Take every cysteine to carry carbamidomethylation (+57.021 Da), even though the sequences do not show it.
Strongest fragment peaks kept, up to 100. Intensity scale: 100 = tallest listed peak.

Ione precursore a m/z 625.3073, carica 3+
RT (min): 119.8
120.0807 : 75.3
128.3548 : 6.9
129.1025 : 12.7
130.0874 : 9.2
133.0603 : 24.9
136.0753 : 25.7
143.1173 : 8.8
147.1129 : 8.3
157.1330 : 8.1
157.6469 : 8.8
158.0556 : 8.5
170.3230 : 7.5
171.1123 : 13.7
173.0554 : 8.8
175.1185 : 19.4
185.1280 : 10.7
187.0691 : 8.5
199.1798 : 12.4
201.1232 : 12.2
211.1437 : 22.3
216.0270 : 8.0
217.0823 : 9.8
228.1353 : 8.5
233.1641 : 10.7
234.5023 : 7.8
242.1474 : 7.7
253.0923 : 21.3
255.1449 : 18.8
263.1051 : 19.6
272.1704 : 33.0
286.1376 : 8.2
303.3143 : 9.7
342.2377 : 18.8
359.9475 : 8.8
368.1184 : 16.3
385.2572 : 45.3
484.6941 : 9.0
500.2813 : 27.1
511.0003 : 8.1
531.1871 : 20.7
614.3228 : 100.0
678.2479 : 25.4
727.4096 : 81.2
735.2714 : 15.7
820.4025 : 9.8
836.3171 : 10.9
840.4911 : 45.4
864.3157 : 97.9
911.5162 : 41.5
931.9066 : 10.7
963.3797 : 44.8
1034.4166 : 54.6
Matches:
1. DHDYFGEVALLNDLPR - confident
Theoretical neutral mass: 1872.9006 Da
Error: -0.3 ppm
Intensity explained: 74%
Backbone bonds with an ion: 14 of 15
Measured neutral mass: 1872.900 Da
Order not shown by the fragments: D1-H2
Annotated peaks: 614.3228 y5 | 864.3157 b7 | 727.4096 y6 | 120.0807 immonium F | 1034.4166 b9 | 840.4911 y7 | 385.2572 y3 | 963.3797 b8 | 272.1704 y2 | 500.2813 y4 | 136.0753 immonium Y | 678.2479 b5 | 211.1437 int. LP | 253.0923 b2 | 531.1871 b4 | 175.1185 y1 | 255.1449 y2-NH3 | 368.1184 b3 | 735.2714 b6 | 171.1123 int. VA | 836.3171 a7 | 185.1280 int. AL | 143.1173 int. VA-CO | 187.0691 int. GE | 228.1353 int. LN | 286.1376 int. GEV | 157.1330 int. AL-CO

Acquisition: Digest: trypsin. Peptides were fragmented with HCD.